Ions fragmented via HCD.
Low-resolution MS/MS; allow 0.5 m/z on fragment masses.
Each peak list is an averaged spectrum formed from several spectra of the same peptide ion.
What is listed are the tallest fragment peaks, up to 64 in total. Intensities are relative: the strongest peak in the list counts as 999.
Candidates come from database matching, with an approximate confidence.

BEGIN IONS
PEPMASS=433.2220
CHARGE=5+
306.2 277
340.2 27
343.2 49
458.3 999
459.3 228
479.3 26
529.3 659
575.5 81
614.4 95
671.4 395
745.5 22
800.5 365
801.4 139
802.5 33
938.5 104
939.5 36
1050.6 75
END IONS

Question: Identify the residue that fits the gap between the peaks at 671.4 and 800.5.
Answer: With a residue mass of 129.0, glutamate (E) matches the gap of 129.1.

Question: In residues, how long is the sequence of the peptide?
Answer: 17 residues long.

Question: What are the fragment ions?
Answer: 306.2 = y2+ +MR | 671.4 = y5+ +HVE | 800.5 = y6+ +E | 1050.6 = y8+ +IH | 575.5 = y9++ +V | 343.2 = b2+ +RW | 458.3 = b3+ +D | 529.3 = b4+ +A | 459.3 = b3+ 13C | 801.4 = y6+ 13C

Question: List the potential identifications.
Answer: RWDALLEEVIHEHVEMR - very strong

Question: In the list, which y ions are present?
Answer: y2, y5, y6, y8 and y9.

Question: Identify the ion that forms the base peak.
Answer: m/z 458.3 corresponds to b3+, i.e. the first 3 residues (RWD), charge 1+.

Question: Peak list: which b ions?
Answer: b2, b3 and b4.